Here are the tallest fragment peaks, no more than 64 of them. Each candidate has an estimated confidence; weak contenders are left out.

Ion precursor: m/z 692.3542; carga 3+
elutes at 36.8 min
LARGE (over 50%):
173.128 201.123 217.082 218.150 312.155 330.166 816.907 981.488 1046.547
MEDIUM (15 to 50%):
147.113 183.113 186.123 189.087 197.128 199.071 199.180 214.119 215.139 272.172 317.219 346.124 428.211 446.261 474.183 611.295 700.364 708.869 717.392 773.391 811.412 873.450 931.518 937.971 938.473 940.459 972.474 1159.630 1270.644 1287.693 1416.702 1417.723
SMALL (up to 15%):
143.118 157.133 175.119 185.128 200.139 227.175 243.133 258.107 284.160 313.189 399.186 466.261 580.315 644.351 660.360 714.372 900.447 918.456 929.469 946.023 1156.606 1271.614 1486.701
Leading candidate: ISELSEEQIDTLRDEVAK [0.99]
Precursor mass error: -1.1 ppm
Share of listed intensity explained: 72%
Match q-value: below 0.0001
Measured neutral mass: 2074.041 Da
Annotation:
- 816.907: y14++
- 312.155: b3-H2O+
- 217.082: internal SE
- 201.123: b2+
- 1046.547: y9+
- 218.150: y2+
- 981.488: y17++
- 330.166: b3+
- 173.128: a2+
- 183.113: b2-H2O+
- 873.450: y15++
- 147.113: y1+
- 931.518: y8+
- 1159.630: y10+
- 938.473: y16++ 13C
- 199.071: internal SE-H2O
- 189.087: internal SE-CO
- 215.139: internal TL
- 773.391: y13++
- 708.869: y12++
- 937.971: y16++
- 1287.693: y11+
- 346.124: internal SEE
- 474.183: internal SEEQ
- 972.474: y17-H2O++
- 446.261: y4+
- 317.219: y3+
- 197.128: internal TL-H2O
- 700.364: y6-NH3+
- 717.392: y6+
- 644.351: y11++
- 466.261: y8++
- 200.139: y2-H2O+
- 258.107: internal EQ
- 580.315: y10++
- 243.133: internal EL

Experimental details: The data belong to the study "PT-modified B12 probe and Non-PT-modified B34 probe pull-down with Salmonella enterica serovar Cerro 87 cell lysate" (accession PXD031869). The sample derives from Salmonella enterica subsp. enterica serovar Cerro. Streptavidin bead pull-down with biotinylated DNA probes, SDS-PAGE, in-gel trypsin digestion, Strata X desalting, nano-LC C18 (44 min gradient), Q Exactive HCD MS/MS, Mascot search. The sample: strain: Cerro 87; material: cell lysate pull-down; medium: LB; treatment: PT-modified DNA probe B12 pull-down. The proteins underwent trypsin digestion. The spectra were recorded on Q Exactive.